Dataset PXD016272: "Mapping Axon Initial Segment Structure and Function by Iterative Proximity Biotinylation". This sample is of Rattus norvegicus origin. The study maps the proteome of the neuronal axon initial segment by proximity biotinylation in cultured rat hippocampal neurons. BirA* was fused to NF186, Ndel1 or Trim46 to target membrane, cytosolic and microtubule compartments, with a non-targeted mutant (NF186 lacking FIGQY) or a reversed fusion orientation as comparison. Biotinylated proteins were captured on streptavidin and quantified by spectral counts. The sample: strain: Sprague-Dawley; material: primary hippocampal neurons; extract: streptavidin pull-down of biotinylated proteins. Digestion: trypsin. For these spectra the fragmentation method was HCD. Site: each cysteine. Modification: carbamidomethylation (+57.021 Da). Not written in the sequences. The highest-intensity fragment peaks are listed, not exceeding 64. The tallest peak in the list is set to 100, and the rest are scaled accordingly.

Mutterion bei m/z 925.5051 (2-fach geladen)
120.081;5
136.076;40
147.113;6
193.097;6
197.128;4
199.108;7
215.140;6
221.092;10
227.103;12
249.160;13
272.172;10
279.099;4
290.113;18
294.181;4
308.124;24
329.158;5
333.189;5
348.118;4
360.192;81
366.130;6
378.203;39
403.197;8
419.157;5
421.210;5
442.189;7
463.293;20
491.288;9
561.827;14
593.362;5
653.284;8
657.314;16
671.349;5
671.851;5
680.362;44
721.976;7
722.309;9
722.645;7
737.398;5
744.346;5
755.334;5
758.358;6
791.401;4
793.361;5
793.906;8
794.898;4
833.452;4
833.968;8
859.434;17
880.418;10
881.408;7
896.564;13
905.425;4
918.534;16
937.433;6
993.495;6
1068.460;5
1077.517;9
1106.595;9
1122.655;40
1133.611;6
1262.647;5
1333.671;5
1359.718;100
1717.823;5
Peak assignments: y1 147.113 | y2 294.181 | y5 593.362 | y8 918.534 | y10 1133.611 | y11 1262.647 | y12 1359.718 | y12 2+ 680.362 | b2 215.140 | b3 378.203 | b4 491.288 | y12-H2O 2+ 671.349 | y12-NH3 2+ 671.851 | b2-H2O 197.128 | b3-H2O 360.192 | a4 463.293 | int. TP 199.108 | int. PE 227.103 | immonium F 120.081 | immonium Y 136.076
Ranked matches:
* LTYIPENTPIDTVVFK [0.99]
Theoretical neutral mass: 1848.9873 Da
Mass error: +4.5 ppm
Matched intensity: 52%
Bonds covered: 9 of 15
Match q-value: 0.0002
Measured neutral mass: 1848.996 Da
Order not shown by the fragments: L1-T2, N7-T8, P9-D11, T12-V14